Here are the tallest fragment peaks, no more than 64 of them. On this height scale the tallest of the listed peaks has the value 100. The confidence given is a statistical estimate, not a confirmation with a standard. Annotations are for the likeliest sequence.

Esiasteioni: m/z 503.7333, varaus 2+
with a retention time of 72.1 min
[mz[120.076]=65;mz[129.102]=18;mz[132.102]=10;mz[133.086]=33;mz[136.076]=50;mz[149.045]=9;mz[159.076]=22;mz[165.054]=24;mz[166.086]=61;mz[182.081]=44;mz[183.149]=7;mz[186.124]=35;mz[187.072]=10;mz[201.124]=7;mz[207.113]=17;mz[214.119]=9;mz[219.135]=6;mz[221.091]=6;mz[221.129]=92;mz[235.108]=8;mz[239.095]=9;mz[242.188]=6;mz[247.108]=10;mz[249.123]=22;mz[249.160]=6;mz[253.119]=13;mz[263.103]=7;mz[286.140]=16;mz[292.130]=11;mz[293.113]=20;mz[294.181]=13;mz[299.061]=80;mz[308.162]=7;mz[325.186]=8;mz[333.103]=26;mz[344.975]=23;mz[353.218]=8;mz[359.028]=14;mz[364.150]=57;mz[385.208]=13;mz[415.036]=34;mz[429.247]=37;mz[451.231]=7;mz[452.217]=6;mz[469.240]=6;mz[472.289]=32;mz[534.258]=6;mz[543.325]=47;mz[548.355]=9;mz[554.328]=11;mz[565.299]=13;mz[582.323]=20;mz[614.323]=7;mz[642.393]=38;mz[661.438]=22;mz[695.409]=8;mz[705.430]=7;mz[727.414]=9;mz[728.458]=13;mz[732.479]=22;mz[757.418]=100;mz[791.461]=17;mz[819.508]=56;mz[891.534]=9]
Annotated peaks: y1 at 166.086, y2 at 253.119, b2 at 249.123, b3 at 364.150, b5 at 534.258, y2-H2O at 235.108, y3-H2O at 292.130, a2 at 221.129, int(DIG) at 286.140, imm Y at 136.076
Proposed peptide: TFDIGYGSF
ID confidence: 0.99
Matched intensity: 24%
Bond coverage: 5 of 8
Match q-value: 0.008
Protein: Cadherin-like and PC-esterase domain-containing protein 1 (CPED1, A4D0V7)
Protein positions: 363-371
Taxon: Homo sapiens
Order not fixed by the main ion series: T1-F2, I4-G5, Y6-G7
Probable second peptide in the scan: DASALRILF (2+), giving b2 at 187.072, y4 at 548.355, b6 at 614.323, y5 at 661.438, b7 at 727.414, y6 at 732.479, y7 at 819.508

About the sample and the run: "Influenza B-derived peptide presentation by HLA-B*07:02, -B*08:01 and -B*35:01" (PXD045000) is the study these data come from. Sample: Homo sapiens. Recorded for this sample: strain: C1R.B*35:01; material: B-lymphoblastoid cells; genotype: transfected with HLA-B*35:01; treatment: uninfected; extract: HLA class I peptides immunopurified with W6/32 antibody; fraction: pool 8. No digest: the peptides were measured without adding a protease. The mass spectrometer was Q Exactive.